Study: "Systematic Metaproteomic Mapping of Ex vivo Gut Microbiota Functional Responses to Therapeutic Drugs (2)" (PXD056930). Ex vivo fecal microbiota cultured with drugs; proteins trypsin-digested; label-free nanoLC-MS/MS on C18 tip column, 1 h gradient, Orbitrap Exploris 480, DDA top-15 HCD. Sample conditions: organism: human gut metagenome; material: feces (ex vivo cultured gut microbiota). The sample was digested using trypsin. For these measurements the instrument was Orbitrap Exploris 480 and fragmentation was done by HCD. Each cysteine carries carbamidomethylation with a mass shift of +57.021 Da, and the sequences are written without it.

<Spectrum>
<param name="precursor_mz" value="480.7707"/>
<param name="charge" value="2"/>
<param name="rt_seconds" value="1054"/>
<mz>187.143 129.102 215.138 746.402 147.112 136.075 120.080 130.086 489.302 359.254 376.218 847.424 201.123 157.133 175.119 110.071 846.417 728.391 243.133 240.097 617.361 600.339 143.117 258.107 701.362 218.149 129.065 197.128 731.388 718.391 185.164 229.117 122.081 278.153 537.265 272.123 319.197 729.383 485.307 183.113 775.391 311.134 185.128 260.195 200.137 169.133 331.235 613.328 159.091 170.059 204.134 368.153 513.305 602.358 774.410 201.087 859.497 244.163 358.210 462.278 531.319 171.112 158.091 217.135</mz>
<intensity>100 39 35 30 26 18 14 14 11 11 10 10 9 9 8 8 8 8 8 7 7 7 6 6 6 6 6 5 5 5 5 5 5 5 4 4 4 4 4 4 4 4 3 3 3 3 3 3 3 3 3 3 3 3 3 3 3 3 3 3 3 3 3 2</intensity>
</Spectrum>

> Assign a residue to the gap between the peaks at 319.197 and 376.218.
A residue mass of 57.021, that of glycine (G), matches the observed gap of 57.021.

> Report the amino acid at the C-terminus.
Lysine [K].

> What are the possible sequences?
1. TLEQLGTAK (very high)

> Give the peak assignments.
- 147.112: y1
- 218.149: y2
- 319.197: y3
- 376.218: y4
- 489.302: y5
- 617.361: y6
- 746.402: y7
- 215.138: b2
- 129.102: y1-H2O
- 130.086: y1-NH3
- 200.137: y2-H2O
- 201.123: y2-NH3
- 358.210: y4-H2O
- 600.339: y6-NH3
- 728.391: y7-H2O
- 729.383: y7-NH3
- 197.128: b2-H2O
- 187.143: a2
- 143.117: LG-CO internal
- 171.112: LG internal
- 240.097: EQ-H2O internal
- 243.133: LE internal
- 258.107: EQ internal

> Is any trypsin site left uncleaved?
No missed cleavages.

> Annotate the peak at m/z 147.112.
It is y1 at m/z 147.112: the last residue (K), charge 1+.

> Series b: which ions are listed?
b2.

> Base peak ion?
m/z 187.143, ion a2, the first 2 residues (TL), charge 1+, minus CO.